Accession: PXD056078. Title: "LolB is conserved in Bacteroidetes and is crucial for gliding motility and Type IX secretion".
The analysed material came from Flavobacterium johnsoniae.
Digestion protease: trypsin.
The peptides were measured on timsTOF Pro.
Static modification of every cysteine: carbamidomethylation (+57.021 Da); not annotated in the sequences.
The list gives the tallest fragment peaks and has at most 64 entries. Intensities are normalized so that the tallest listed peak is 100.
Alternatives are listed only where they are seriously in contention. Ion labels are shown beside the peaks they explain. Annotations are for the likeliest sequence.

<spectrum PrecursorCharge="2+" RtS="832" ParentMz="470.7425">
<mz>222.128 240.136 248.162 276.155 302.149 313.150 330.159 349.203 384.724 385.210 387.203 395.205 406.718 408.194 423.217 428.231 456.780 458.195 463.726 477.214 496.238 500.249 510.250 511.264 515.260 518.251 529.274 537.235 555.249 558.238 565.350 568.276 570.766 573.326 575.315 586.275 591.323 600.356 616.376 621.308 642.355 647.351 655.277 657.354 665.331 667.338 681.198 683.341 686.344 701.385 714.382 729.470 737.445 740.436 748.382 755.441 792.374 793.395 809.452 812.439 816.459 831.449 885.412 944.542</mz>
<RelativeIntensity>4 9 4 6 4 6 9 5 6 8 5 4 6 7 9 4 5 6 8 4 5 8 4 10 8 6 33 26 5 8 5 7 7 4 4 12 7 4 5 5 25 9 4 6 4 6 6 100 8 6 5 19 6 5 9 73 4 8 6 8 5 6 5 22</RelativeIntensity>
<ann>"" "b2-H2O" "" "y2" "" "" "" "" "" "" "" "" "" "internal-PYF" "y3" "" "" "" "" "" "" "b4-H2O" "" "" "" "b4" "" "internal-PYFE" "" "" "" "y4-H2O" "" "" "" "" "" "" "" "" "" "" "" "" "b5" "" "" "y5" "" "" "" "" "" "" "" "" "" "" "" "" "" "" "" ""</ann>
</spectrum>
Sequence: EKPYFEK (weak, 60%)